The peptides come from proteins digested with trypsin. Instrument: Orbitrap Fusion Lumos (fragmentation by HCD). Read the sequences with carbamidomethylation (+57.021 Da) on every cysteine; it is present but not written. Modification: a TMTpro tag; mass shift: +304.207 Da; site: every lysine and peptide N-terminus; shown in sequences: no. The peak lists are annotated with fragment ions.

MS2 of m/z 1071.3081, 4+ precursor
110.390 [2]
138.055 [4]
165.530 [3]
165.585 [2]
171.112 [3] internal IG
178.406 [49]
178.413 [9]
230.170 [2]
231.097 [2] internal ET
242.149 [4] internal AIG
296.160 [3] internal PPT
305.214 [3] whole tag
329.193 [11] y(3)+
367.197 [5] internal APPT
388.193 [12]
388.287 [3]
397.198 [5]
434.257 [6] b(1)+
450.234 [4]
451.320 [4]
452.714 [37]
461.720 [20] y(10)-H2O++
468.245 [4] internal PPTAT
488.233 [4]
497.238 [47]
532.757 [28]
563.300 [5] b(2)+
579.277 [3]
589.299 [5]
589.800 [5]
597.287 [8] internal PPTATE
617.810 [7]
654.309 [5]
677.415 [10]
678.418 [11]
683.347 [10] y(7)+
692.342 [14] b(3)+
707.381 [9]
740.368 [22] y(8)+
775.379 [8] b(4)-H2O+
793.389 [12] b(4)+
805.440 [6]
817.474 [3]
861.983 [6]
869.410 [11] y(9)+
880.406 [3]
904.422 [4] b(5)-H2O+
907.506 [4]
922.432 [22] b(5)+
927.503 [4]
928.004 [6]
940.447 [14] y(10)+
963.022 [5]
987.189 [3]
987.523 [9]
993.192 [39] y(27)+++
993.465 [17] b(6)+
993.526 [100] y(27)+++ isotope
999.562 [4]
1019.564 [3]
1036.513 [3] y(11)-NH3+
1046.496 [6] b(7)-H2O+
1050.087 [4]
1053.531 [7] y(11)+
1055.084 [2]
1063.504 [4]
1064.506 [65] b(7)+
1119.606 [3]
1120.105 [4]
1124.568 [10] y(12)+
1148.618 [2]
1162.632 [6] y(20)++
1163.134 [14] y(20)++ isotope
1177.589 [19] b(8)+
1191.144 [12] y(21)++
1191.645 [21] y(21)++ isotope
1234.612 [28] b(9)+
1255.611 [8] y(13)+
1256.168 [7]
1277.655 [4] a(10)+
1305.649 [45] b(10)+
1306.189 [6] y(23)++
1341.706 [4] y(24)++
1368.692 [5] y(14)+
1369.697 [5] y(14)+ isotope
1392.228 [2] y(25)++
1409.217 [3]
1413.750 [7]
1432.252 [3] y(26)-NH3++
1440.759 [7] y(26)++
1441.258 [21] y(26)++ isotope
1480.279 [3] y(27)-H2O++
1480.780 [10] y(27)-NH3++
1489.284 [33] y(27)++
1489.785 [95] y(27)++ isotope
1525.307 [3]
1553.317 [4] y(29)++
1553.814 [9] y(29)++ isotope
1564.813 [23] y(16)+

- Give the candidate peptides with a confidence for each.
  EEETEAAIGAPPTATEGPETKPVLMALAEGPGAEGPR (0.99)

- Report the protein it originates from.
  Transcription intermediary factor 1-beta (TRIM28, Q13263), residues 555 to 591.

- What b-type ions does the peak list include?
  b1, b2, b3, b4, b5, b6, b7, b8, b9 and b10.

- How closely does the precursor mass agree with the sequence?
  We calculate m/z 1071.3066, so the error is +1.4 ppm.